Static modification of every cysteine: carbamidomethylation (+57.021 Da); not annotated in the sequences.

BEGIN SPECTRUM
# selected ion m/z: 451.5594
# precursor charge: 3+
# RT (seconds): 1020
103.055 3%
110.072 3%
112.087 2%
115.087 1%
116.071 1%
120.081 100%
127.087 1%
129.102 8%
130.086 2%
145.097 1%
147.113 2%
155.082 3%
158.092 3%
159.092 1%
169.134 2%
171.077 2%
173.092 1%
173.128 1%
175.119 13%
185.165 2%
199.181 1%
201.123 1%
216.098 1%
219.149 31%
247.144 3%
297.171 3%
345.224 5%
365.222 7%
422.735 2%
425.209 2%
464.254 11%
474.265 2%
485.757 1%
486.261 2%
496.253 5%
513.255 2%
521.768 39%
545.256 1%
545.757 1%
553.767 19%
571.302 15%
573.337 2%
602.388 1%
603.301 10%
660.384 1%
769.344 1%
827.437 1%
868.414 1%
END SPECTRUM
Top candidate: FVDM[Oxidation]DRVEAVR
Confidence: 99%
Other possibilities: none
Calculated mass: 1351.6554 Da
Intensity explained: 84%
Backbone bonds with an ion: 9 of 10
Protein's organism: Aliivibrio salmonicida
Residues whose order the peaks leave open: A9-V10
What each peak is: imm. R-NH3 112.09, imm. F 120.08, y1-NH3 158.09, y1 175.12, a2 219.15, b2 247.14, y3 345.22, y6^2 365.22, y7^2 422.74, y8-CH4SO^2 464.25, y4 474.27, y8^2 496.25, y9-CH4SO^2 521.77, y9-NH3^2 545.26, y9-NH3^2 iso1 545.76, y9^2 553.77, y10-CH4SO^2 571.30, y5 573.34, y10^2 603.30, y7-NH3 827.44

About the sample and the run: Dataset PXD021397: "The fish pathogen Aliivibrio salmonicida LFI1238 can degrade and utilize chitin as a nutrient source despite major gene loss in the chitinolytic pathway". The sample was taken from Aliivibrio salmonicida LFI1238. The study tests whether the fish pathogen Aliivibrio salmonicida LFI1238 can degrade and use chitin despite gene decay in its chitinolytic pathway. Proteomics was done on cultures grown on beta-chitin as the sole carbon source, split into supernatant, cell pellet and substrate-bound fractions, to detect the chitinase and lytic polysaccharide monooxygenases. Sample conditions: strain: LFI1238; medium: minimal medium with 1% beta-chitin as sole carbon source; time: mid-exponential phase. Digestion was done with trypsin. Data were collected with HCD fragmentation on Q Exactive.